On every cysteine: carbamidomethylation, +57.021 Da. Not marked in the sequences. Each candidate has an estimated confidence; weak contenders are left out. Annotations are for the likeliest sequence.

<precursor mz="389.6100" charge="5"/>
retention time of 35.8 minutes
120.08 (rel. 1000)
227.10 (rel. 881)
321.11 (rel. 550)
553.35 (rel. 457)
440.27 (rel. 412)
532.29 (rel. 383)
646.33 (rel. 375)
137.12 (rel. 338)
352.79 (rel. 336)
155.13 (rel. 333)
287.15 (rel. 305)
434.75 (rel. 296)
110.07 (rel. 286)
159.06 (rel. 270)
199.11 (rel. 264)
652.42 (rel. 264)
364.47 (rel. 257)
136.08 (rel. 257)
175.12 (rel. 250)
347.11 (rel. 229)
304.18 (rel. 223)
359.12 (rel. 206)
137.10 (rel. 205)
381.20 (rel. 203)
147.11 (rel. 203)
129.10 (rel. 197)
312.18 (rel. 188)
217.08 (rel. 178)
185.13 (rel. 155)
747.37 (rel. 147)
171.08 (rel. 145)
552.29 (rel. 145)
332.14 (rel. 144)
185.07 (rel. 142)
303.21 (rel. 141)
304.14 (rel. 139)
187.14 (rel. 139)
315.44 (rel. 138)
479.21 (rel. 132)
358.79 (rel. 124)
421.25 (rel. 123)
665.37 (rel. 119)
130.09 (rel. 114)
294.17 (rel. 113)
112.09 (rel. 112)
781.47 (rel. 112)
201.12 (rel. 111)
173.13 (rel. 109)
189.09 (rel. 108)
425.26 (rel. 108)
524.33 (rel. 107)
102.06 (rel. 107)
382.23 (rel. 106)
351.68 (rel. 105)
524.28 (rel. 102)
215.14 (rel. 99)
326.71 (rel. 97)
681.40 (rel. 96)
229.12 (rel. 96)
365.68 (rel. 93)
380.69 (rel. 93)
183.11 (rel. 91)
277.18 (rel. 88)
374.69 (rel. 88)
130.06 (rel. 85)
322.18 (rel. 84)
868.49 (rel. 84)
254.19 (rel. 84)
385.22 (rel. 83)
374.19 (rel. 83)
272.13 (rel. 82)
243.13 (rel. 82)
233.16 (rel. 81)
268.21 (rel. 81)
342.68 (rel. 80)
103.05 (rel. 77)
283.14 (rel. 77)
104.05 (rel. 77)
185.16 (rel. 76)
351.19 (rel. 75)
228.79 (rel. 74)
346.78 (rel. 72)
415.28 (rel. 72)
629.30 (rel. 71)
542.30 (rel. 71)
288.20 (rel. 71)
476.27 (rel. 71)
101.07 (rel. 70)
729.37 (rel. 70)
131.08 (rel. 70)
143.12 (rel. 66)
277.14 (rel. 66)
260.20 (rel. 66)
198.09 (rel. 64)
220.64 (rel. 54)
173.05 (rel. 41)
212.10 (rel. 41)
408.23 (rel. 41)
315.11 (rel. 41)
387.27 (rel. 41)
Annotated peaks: y(1)+ 147.11 | y(2)+ 303.21 | y(3)+ 440.27 | y(3)++ 220.64 | y(4)+ 553.35 | y(4)++ 277.18 | y(5)+ 652.42 | y(5)++ 326.71 | y(6)+ 781.47 | y(7)+ 868.49 | y(7)++ 434.75 | y(10)++ 542.30 | b(2)+ 304.18 | b(4)+ 532.29 | b(5)+ 646.33 | b(6)+ 747.37 | b(6)++ 374.19 | y(1)-H2O+ 129.10 | y(1)-NH3+ 130.09 | y(6)-H2O++ 382.23 | y(8)-H2O++ 476.27 | b(2)-NH3+ 287.15 | b(5)-NH3+ 629.30 | b(6)-H2O+ 729.37 | b(6)-NH3++ 365.68 | internal-RLD 385.22 | imm E 102.06 | imm H 110.07 | imm R-NH3 112.09 | imm F 120.08
Candidate sequences:
  FRLDNTLGGTSEVIHRK via the M+1 peak (fairly confident)
Modified residues: none | Chemical formula: C84H139N27O26 | Explained intensity: 38% | Source protein: Paired amphipathic helix protein Sin3a (SIN3A, Q96ST3) | Residues: 651-667 | Precursor neutral mass: 1943.014 Da (M+1 peak) | Order not fixed by the main ion series: F1-R2, L3-D4, G8-T10

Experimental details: The sample was sourced from Homo sapiens. Experimental condition: strain: HEK293; material: cells; extract: total proteome; method: SILAC labelling; fraction: 14. Cleaved with trypsin. How were the ions fragmented? By HCD.